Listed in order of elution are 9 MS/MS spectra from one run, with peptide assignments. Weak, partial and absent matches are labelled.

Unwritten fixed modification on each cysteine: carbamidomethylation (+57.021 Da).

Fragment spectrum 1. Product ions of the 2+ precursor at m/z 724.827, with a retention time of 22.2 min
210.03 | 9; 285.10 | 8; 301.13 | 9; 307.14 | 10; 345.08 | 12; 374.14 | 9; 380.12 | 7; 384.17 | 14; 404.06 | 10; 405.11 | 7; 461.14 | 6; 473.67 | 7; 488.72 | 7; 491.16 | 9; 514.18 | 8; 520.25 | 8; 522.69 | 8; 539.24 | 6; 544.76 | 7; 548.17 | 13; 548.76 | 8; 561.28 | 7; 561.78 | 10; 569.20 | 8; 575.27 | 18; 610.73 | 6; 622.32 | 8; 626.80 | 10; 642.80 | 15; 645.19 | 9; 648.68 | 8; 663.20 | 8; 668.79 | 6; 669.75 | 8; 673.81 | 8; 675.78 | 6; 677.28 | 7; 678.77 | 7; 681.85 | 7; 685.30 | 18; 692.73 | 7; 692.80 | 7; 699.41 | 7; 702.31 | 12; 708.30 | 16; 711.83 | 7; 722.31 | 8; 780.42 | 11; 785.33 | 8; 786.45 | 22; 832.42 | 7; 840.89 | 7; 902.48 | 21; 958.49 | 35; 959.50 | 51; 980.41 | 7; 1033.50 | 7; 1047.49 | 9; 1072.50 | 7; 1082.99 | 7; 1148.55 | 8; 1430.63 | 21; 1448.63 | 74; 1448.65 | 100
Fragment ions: 699.41 -> y7; 786.45 -> y8; 958.49 -> y10; 491.16 -> b4; 548.17 -> b5; 663.20 -> b6; 345.08 -> b3-H2O; 645.19 -> b6-H2O; 1448.63 -> precursor
Shortlist:
1. DSCQGDSGGPLVTR [highly likely]
Mods: only the fixed ones | Molecular formula: C56H93N19O24S | Order not shown by the fragments: D1-Q4, G8-R14

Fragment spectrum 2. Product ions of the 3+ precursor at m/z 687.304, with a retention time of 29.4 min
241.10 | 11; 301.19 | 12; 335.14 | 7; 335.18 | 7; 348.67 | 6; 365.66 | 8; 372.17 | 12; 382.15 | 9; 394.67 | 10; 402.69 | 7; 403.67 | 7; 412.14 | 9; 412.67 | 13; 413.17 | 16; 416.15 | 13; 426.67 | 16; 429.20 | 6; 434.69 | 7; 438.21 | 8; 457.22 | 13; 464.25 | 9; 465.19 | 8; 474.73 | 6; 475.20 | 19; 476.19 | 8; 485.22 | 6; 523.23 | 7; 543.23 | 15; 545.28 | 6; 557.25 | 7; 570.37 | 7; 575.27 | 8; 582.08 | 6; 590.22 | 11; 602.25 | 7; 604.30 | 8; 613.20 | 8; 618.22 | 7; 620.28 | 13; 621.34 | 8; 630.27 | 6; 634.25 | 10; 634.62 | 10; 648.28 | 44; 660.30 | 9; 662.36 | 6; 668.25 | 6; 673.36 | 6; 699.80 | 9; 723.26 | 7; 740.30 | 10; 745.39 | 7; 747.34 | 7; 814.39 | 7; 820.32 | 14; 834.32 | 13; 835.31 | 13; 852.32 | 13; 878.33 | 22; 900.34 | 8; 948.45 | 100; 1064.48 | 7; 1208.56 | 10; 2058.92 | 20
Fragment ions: 301.19 -> y3; 464.25 -> y4; 948.45 -> y8; 474.73 -> y8++; 1208.56 -> y10; 372.17 -> b3; 852.32 -> b6; 426.67 -> b6++; 475.20 -> b7++; 602.25 -> b5-CH4SO; 834.32 -> b6-H2O; 382.15 -> int(PHM[Oxidation]); 648.28 -> int(PYSHY)
Shortlist:
1. HPHM[Oxidation]M[Oxidation]WPYPYSHYPGK [highly likely]
Mods: oxidation on M4 and oxidation on M5 | Molecular formula: C97H126N24O23S2 | Order not shown by the fragments: H1-H3, M4-W6, P9-H12, P14-K16

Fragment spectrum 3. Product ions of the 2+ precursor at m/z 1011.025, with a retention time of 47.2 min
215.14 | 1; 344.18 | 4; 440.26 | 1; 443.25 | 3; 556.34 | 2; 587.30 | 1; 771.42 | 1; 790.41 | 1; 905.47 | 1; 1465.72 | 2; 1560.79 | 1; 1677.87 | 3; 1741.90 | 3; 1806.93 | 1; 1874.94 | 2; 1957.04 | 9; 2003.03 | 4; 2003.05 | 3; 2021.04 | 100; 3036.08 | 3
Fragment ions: 440.26 -> y4; 587.30 -> y5; 1465.72 -> y14; 1677.87 -> y16; 1806.93 -> y17; 215.14 -> b2; 344.18 -> b3; 443.25 -> b4; 556.34 -> b5; 771.42 -> b8; 1874.94 -> b18; 1560.79 -> y15-H2O; 2021.04 -> precursor
Shortlist:
1. TIEVIGGTELHNAVM[Oxidation]HGVK [highly likely]
Mods: oxidation on M15 | Molecular formula: C87H145N25O28S | Order not shown by the fragments: T1-I2, G6-T8, E9-V14, H16-V18

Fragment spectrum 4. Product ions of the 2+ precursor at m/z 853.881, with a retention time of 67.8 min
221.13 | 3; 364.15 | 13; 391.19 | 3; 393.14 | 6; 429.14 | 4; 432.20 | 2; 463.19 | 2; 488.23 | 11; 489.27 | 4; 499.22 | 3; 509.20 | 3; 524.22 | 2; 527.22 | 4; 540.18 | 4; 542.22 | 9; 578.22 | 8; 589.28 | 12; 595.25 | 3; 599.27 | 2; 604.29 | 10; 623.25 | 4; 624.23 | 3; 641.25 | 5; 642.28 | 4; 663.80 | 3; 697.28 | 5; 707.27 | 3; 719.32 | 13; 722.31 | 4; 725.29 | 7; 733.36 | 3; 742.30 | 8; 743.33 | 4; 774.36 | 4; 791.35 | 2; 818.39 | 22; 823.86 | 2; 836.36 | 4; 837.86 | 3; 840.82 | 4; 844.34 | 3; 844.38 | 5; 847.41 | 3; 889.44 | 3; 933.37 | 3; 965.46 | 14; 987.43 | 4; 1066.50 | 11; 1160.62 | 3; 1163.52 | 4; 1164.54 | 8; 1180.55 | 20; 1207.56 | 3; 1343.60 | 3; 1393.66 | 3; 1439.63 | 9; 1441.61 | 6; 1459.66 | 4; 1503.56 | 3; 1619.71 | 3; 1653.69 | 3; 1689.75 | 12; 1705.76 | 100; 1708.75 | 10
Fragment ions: 489.27 -> y4; 604.29 -> y5; 719.32 -> y6; 818.39 -> y7; 965.46 -> y8; 1066.50 -> y9; 1180.55 -> y10; 1343.60 -> y11; 364.15 -> b3; 527.22 -> b4; 641.25 -> b5; 742.30 -> b6; 1163.52 -> y10-NH3; 663.80 -> y11-NH3++; 1441.61 -> y12-NH3; 509.20 -> b4-H2O; 623.25 -> b5-H2O; 624.23 -> b5-NH3; 725.29 -> b6-NH3; 221.13 -> a2; 499.22 -> a4; 393.14 -> int(DYN)
Shortlist:
1. TFDYNTFVDDVNEK [almost certain]
Mods: none | Molecular formula: C76H107N17O28 | Order not shown by the fragments: T1-D3, V11-K14

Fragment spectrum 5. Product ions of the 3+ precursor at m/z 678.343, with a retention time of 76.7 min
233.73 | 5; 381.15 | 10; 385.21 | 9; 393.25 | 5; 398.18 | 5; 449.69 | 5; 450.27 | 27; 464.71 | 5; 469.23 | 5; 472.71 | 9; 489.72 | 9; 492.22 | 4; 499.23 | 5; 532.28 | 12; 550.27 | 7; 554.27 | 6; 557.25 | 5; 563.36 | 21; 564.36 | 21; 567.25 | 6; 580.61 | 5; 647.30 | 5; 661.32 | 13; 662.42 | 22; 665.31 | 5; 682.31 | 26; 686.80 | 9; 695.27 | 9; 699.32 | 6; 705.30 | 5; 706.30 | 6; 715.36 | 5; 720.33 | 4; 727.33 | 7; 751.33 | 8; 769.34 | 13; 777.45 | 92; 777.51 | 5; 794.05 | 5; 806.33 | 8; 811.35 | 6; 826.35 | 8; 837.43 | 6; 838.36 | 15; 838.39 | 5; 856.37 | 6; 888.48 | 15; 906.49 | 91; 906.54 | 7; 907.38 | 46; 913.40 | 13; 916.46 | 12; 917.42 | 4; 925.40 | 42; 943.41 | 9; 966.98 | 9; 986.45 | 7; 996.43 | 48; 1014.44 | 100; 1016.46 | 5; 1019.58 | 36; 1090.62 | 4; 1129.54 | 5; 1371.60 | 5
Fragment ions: 393.25 -> y3; 450.27 -> y4; 563.36 -> y5; 662.42 -> y6; 777.45 -> y7; 906.49 -> y8; 1019.58 -> y9; 1090.62 -> y10; 682.31 -> b6; 769.34 -> b7; 856.37 -> b8; 943.41 -> b9; 1014.44 -> b10; 1371.60 -> b13; 888.48 -> y8-H2O; 751.33 -> b7-H2O; 838.36 -> b8-H2O; 925.40 -> b9-H2O; 996.43 -> b10-H2O; 727.33 -> b14-NH3++; 986.45 -> a10; 381.15 -> int(DHQ); 385.21 -> int(DVLG)
Shortlist:
1. TTVDHQSSSAIEDVLGFVK [almost certain]
Mods: none | Molecular formula: C88H141N23O32 | Order not shown by the fragments: T1-Q6, F17-K19

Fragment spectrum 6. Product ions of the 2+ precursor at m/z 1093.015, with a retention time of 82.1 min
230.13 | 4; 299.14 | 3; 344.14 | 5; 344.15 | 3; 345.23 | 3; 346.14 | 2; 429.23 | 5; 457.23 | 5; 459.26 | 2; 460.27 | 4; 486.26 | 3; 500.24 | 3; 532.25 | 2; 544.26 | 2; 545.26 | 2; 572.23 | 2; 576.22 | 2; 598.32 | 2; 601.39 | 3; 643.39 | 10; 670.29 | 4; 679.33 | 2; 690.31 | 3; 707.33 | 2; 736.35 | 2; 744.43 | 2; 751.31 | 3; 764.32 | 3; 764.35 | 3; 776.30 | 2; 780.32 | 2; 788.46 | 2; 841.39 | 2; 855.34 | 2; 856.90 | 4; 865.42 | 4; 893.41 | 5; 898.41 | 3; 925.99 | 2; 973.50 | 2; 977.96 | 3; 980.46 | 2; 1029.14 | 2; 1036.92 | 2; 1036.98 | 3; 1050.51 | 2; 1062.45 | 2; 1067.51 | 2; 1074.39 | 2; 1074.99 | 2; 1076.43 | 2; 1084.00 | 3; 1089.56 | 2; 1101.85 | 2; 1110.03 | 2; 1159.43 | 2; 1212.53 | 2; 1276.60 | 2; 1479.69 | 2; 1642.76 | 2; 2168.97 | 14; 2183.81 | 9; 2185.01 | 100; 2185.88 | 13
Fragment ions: 345.23 -> y3; 459.26 -> y4; 643.39 -> y6; 744.43 -> y7; 973.50 -> y9; 344.14 -> b3; 457.23 -> b4; 544.26 -> b5; 707.33 -> b6; 764.35 -> b7; 1212.53 -> b10; 893.41 -> b8-H2O; 429.23 -> a4; 679.33 -> a6; 736.35 -> a7; 1084.00 -> precursor-H2O++; 2185.01 -> precursor
Shortlist:
1. VEDISYGFWDDNTALNGIR [highly likely]
Mods: none | Molecular formula: C97H141N25O33 | Order not shown by the fragments: V1-D3, F8-D10, D11-N12, A14-L15, G17-R19

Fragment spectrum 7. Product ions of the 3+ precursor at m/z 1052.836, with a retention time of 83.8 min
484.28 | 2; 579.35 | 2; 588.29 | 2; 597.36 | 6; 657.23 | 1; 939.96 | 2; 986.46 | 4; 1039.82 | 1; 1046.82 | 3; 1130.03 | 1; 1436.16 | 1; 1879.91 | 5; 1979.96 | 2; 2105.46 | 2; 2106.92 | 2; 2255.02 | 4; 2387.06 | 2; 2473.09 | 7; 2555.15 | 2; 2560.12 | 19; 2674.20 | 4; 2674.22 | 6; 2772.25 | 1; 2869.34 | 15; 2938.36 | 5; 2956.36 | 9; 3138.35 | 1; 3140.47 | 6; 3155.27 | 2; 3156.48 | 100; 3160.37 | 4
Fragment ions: 588.29 -> y6; 939.96 -> y16++; 1979.96 -> y17; 2255.02 -> y19; 2473.09 -> y21; 2560.12 -> y22; 2772.25 -> y24; 2869.34 -> y25; 2956.36 -> y26; 484.28 -> b5; 597.36 -> b6; 2938.36 -> y26-H2O; 579.35 -> b6-H2O; 1046.82 -> precursor-H2O+++; 3156.48 -> precursor
Shortlist:
1. LSSPVISSMDCTPPCLAWYFQKPGEASK [highly likely]
Mods: only the fixed ones | Molecular formula: C140H214N34O43S3 | Order not shown by the fragments: L1-S2, S8-M9, D10-C11, P13-K22, P23-K28

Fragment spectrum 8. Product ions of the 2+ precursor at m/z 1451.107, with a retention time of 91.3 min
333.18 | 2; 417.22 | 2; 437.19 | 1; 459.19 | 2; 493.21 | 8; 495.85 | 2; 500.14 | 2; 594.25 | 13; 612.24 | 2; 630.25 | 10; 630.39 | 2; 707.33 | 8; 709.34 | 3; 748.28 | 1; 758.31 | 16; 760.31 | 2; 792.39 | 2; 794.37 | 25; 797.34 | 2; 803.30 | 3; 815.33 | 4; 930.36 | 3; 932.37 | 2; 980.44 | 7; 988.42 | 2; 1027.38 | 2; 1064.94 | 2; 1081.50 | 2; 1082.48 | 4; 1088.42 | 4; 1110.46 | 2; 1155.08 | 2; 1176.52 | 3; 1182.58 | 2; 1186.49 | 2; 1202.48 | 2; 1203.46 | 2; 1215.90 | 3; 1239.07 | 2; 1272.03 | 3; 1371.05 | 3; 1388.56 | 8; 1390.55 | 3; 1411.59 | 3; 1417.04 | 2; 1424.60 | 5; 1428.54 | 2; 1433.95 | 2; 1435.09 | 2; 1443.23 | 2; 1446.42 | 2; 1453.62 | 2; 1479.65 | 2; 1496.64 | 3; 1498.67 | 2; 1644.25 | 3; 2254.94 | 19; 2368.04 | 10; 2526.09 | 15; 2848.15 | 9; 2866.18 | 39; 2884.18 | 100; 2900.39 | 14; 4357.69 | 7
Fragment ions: 333.18 -> y3; 493.21 -> y4; 594.25 -> y5; 707.33 -> y6; 794.37 -> y7; 980.44 -> y8; 1081.50 -> y9; 1496.64 -> y13; 2254.94 -> y20; 2368.04 -> y21; 2526.09 -> y23; 630.25 -> b6-NH3; 758.31 -> b7-NH3; 815.33 -> b8-NH3; 930.36 -> b9-NH3; 1088.42 -> b11-NH3; 1202.48 -> b12-NH3; 1388.56 -> b13-NH3
Shortlist:
1. CSQGTLQGDGTNWGDWGTWSLTCEGK [highly likely]
Mods: only the fixed ones | Molecular formula: C122H177N35O44S2 | Order not shown by the fragments: C1-Q3, G4-T5, Q7-W13, G14-G17, E24-K26

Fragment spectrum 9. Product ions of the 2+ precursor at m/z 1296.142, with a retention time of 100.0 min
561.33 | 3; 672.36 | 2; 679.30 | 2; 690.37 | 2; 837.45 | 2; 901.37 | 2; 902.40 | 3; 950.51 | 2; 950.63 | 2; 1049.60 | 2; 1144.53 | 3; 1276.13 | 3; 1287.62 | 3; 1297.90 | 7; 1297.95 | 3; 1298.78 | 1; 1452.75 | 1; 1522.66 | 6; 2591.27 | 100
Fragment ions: 561.33 -> y5; 690.37 -> y6; 837.45 -> y7; 950.51 -> y8; 1049.60 -> y9; 672.36 -> y6-H2O; 1287.62 -> precursor-NH3++; 2591.27 -> precursor
Shortlist:
1. VQDDAEDQTAADLAVVLFETATLR [about even]

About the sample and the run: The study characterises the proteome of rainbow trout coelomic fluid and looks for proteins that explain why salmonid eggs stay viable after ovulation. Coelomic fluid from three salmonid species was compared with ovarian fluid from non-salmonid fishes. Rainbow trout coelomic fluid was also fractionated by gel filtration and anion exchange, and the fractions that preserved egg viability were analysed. Digestion protease: trypsin. Tandem mass spectra were obtained on timsTOF Pro.